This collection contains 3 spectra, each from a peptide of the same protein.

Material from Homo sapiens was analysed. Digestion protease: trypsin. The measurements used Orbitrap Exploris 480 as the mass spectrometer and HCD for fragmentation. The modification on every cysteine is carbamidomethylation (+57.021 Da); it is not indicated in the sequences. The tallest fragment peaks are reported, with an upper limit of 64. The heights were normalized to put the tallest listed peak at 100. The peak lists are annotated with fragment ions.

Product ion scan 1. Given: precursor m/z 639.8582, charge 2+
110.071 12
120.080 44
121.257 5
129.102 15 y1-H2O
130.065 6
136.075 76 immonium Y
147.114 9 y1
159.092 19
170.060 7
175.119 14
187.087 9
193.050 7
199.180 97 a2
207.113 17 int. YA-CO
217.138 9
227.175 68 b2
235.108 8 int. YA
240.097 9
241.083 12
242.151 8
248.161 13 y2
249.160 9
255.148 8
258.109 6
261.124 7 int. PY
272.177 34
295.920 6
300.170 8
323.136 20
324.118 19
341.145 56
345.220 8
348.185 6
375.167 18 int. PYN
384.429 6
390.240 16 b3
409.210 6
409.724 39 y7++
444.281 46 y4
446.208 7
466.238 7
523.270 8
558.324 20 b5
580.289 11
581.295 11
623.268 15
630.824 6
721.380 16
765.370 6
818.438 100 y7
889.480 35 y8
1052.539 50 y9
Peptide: ILYAPYNPVTK (almost certain)

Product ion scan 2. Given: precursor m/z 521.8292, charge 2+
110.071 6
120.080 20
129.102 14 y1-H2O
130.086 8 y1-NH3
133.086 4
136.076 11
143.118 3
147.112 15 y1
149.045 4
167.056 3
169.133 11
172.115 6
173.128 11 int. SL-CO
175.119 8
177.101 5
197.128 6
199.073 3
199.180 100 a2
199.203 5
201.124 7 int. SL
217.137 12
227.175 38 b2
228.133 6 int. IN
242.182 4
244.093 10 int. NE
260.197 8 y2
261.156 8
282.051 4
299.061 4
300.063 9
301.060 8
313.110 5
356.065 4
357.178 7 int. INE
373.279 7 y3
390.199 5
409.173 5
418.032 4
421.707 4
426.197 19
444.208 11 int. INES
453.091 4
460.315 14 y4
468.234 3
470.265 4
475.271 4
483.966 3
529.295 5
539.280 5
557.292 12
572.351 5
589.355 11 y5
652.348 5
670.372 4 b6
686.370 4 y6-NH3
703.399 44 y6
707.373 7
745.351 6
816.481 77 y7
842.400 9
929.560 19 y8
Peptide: LLINESLIK (almost certain)

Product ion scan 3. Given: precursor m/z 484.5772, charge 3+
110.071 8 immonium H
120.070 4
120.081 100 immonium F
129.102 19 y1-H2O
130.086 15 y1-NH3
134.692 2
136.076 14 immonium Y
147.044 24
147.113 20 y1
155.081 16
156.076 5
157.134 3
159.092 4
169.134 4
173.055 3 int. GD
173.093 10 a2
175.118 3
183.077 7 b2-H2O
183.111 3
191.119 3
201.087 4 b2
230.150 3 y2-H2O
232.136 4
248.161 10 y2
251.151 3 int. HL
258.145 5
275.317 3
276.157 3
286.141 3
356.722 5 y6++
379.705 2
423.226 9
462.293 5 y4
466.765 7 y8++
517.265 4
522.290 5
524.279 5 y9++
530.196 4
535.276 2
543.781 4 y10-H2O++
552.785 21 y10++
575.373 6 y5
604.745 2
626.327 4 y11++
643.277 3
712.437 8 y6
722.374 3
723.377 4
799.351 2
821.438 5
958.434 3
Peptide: EAFGDGYHLTLTK (almost certain)

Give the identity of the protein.
Glucosylceramide transporter ABCA12 (ABCA12, Q86UK0).